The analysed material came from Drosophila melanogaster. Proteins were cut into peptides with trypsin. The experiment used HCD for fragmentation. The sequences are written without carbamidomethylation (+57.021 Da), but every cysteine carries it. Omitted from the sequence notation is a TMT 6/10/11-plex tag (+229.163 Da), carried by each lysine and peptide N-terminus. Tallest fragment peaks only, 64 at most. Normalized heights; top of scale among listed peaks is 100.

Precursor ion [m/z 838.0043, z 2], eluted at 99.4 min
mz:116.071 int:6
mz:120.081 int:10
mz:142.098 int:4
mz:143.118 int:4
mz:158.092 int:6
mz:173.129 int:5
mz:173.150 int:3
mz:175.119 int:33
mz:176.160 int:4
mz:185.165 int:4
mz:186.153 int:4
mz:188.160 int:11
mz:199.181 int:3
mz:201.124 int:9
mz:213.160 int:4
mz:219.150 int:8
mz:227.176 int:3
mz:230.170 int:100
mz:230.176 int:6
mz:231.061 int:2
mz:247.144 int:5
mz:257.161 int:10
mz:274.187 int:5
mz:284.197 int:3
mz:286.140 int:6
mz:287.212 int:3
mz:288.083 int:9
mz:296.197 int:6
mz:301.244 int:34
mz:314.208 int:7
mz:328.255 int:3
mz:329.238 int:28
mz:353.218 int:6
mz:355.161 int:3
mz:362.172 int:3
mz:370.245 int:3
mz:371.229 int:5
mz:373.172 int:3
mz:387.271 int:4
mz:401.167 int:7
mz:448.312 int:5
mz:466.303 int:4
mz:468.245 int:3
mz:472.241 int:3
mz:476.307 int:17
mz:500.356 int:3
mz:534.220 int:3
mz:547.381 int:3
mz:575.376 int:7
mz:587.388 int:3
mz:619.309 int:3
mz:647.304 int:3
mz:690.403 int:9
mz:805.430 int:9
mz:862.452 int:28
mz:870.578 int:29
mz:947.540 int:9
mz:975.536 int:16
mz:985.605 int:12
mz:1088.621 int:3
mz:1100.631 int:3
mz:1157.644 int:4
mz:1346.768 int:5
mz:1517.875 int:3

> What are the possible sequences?
VFVDDGLISLIVR
Conf.: 0.99
Also possible: none

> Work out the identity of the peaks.
F immonium at 120.081 | y1-17 at 158.092 | internal-IS-28 at 173.129 | y1 at 175.119 | internal-IV-28 at 185.165 | internal-LI-28 at 199.181 | internal-IS at 201.124 | internal-IV at 213.160 | internal-FV-28 at 219.150 | internal-LI at 227.176 | tag ion at 230.170 | internal-DD at 231.061 | internal-FV at 247.144 | y2-17 at 257.161 | y2 at 274.187 | internal-GLI at 284.197 | internal-DGL at 286.140 | internal-DDG at 288.083 | internal-LIS-18 at 296.197 | a1 at 301.244 | internal-LIS at 314.208 | b1 at 329.238 | internal-FVD at 362.172 | y3-17 at 370.245 | internal-GLIS at 371.229 | y3 at 387.271 | internal-DDGL at 401.167 | a2 at 448.312 | b2 at 476.307 | y4 at 500.356 | a3 at 547.381 | b3 at 575.376 | y5 at 587.388 | b4 at 690.403 | b5 at 805.430 | b6 at 862.452 | y8 at 870.578 | a7 at 947.540 | b7 at 975.536 | y9 at 985.605 | b8 at 1088.621 | y10 at 1100.631 | b9-18 at 1157.644 | y12 at 1346.768

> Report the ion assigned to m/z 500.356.
The ion y4 accounts for m/z 500.356: the last 4 residues (LIVR), charge 1+.

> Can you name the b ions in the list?
b1, b2, b3, b4, b5, b6, b7 and b8.

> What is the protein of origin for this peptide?
Pyruvate kinase (Pyk, O62619), residues 177 to 189.